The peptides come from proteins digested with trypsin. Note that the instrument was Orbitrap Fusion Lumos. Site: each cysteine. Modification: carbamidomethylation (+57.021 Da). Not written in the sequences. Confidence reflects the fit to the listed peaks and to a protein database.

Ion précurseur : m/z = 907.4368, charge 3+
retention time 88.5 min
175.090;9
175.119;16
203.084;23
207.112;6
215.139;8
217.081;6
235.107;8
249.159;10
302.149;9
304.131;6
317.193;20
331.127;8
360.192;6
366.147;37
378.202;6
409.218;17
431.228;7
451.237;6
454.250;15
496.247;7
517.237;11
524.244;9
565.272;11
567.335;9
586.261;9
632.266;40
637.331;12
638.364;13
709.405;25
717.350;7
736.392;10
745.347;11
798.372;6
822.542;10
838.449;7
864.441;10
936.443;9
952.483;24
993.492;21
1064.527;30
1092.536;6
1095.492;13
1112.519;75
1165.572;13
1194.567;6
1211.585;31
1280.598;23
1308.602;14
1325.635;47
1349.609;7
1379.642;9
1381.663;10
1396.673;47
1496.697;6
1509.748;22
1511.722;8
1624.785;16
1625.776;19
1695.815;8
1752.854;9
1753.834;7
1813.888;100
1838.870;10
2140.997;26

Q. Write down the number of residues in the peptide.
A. 26 residues.

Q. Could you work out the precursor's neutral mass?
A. 2719.289 Da; that is (m/z − 1.00728) times 3.

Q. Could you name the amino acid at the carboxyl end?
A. Arginine [R].

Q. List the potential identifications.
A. MAYLTPGFSGADIANVCNEAALHAAR
Reliability: 99%

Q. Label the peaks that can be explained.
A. 175.119 = y1; 317.193 = y3; 454.250 = y4; 567.335 = y5; 638.364 = y6; 709.405 = y7; 838.449 = y8; 952.483 = y9; 1112.519 = y10; 1211.585 = y11; 1325.635 = y12; 1396.673 = y13; 1509.748 = y14; 1624.785 = y15; 1695.815 = y16; 1752.854 = y17; 2140.997 = y21; 203.084 = b2; 366.147 = b3; 1095.492 = y10-NH3; 1194.567 = y11-NH3; 1308.602 = y12-NH3; 1379.642 = y13-NH3; 175.090 = a2; 207.112 = int. AY-CO; 215.139 = int. LT; 235.107 = int. AY; 302.149 = int. PGF; 360.192 = int. YLT-H2O; 378.202 = int. YLT; 517.237 = int. PGFSGA; 1625.776 = y15 iso1